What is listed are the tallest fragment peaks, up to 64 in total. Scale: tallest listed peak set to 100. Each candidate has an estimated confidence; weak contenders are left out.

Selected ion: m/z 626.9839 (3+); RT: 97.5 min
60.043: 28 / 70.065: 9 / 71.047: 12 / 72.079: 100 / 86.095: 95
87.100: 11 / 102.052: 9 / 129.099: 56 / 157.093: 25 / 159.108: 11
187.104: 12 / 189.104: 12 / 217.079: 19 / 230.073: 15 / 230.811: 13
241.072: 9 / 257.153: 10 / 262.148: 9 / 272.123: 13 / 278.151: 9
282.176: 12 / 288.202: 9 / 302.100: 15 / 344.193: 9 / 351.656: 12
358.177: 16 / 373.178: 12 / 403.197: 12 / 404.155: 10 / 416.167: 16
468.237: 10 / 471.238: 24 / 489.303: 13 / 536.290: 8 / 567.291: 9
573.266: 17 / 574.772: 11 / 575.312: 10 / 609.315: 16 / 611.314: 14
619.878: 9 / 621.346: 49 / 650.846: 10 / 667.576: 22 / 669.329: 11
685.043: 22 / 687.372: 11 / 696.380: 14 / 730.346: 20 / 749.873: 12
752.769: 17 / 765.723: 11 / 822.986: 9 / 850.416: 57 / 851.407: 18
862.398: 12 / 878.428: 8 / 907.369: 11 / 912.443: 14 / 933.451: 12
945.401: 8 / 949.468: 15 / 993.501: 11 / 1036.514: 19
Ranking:
* VDELLC[+57.0215]ISVNDPFVMK | probable, 85%
Molecular formula: C83H135N19O26S2; Matched intensity: 38%; Bonds covered: 6 of 15; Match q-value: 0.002; From protein: Glutaredoxin-dependent peroxiredoxin (L484_001936, W9SEV0); Position in protein: 71-86; Peptide ends: one end was not made by the enzyme
Annotated peaks:
278.151 y2
621.346 y5
850.416 y7
949.468 y8
1036.514 y9
575.312 y10++
730.346 b6
912.443 b8-H2O
60.043 imm S
70.065 imm P
72.079 imm V
86.095 imm L/I
87.100 imm L/I iso1

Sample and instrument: Sample species: Morus alba. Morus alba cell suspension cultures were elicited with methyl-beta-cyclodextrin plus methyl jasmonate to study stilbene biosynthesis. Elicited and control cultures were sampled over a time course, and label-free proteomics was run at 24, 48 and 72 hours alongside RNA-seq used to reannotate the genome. Conditions of this sample: material: suspension culture cells; extract: total protein, phenol extraction, tryptic digest; treatment: control (unelicited); time: 24 h. The peptides result from digestion with trypsin. Tandem mass spectra were obtained on 6550 iFunnel Q-TOF LC/MS by means of CID fragmentation.